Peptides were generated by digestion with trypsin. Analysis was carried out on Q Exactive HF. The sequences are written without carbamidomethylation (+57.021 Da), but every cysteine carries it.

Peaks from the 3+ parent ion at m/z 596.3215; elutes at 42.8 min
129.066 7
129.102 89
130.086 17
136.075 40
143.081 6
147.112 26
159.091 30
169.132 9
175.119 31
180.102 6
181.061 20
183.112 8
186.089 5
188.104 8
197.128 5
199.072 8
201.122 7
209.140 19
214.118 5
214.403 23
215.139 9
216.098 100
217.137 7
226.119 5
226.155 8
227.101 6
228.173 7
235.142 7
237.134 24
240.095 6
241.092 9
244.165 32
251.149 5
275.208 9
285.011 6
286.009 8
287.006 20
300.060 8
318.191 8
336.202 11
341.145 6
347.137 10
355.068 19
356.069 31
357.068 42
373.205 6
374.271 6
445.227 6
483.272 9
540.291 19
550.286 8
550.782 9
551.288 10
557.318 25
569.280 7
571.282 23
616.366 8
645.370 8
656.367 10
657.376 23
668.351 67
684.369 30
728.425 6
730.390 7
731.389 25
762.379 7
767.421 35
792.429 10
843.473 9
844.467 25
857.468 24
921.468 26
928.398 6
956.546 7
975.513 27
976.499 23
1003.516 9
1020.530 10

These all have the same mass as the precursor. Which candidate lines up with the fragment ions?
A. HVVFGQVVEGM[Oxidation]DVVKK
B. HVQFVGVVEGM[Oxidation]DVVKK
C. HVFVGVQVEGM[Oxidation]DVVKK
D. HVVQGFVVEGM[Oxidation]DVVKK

Answer: A

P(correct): 99%
Marked peaks:
129.102  y1-H2O
130.086  y1-NH3
147.112  y1
209.140  a2
237.134  b2
275.208  y2
318.191  b3-H2O
336.202  b3
374.271  y3
483.272  b4
540.291  b5
668.351  b6
728.425  y7-CH4SO
767.421  b7
792.429  y7
857.468  y8-CH4SO
921.468  y8
1003.516  y9-NH3
1020.530  y9